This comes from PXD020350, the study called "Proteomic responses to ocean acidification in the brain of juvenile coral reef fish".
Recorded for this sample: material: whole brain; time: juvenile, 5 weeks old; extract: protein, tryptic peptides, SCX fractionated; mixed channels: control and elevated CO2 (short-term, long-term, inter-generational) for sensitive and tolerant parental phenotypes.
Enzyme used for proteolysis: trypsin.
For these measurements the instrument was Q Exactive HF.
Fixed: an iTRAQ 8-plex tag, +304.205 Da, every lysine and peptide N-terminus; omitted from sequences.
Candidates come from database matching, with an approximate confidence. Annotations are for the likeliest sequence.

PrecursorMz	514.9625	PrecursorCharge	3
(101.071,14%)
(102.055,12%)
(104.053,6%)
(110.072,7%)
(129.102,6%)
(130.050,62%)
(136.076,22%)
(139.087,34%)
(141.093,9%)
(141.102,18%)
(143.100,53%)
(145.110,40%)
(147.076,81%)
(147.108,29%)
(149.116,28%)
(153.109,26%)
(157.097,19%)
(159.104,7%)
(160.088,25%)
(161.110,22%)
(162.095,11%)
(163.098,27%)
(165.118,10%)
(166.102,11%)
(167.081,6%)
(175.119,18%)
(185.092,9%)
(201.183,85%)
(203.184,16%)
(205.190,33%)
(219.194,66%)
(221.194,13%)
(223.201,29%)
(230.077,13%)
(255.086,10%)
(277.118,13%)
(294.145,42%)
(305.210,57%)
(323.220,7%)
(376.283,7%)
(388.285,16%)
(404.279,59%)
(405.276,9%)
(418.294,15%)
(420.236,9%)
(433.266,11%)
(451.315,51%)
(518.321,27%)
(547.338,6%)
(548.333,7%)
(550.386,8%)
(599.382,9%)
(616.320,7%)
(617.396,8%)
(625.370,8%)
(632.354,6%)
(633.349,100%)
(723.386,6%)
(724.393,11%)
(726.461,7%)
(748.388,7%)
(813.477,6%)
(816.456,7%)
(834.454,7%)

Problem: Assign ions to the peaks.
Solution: y1+ +Q 147.076, y2+ +F 294.145, y4+ +SK 813.477, b1+ +V 404.279, b2+ +N 518.321, b3+ +D 633.349, b6++ +PSK 625.370, y1-NH3+ 130.050, y2-NH3+ 277.118, b3-NH3+ 616.320, a1+ 376.283, imm. Q 101.071, tag ion 305.210

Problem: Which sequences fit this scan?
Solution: VNDPSKFQ, 0.99